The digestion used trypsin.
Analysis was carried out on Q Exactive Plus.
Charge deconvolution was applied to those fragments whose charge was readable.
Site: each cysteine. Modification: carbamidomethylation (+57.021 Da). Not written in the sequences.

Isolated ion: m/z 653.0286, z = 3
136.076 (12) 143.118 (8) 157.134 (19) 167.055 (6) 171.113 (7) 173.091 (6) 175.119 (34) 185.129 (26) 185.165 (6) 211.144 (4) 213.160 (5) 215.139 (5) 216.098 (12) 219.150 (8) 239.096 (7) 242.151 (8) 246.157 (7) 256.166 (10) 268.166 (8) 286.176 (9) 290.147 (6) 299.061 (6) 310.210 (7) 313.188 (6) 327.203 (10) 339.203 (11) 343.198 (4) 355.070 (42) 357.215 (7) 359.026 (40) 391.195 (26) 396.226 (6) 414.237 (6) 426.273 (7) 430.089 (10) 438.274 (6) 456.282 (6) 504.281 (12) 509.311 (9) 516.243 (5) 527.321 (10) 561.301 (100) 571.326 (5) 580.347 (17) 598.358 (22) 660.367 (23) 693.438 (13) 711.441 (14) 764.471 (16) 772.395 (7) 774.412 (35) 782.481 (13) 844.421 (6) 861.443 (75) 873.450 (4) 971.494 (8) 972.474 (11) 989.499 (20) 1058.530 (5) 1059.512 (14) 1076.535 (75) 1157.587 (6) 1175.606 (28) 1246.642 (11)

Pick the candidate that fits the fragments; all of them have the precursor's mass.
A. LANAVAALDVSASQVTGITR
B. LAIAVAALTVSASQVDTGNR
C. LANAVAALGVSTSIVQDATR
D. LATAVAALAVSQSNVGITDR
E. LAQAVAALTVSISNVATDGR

LATAVAALAVSQSNVGITDR, listed as D.

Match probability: 99%
Peak labels: internal AV-28 = 143.118, a2 = 157.134, internal AV = 171.113, internal AT = 173.091, y1 = 175.119, b2 = 185.129, internal IT = 215.139, internal SQ = 216.098, internal AVA = 242.151, internal AAL = 256.166, b3-18 = 268.166, b3 = 286.176, y2 = 290.147, internal AVAA = 313.188, internal AALA = 327.203, b4-18 = 339.203, internal ATAV = 343.198, b4 = 357.215, y3 = 391.195, b5-18 = 438.274, b5 = 456.282, y4 = 504.281, b6-18 = 509.311, b6 = 527.321, y5 = 561.301, b7-18 = 580.347, b7 = 598.358, y6 = 660.367, b8-18 = 693.438, b8 = 711.441, b9-18 = 764.471, y7 = 774.412, b9 = 782.481, y8-17 = 844.421, y8 = 861.443, y9-18 = 971.494, y9-17 = 972.474, y9 = 989.499, y10-18 = 1058.530, y10-17 = 1059.512, y10 = 1076.535, y11-18 = 1157.587, y11 = 1175.606, y12 = 1246.642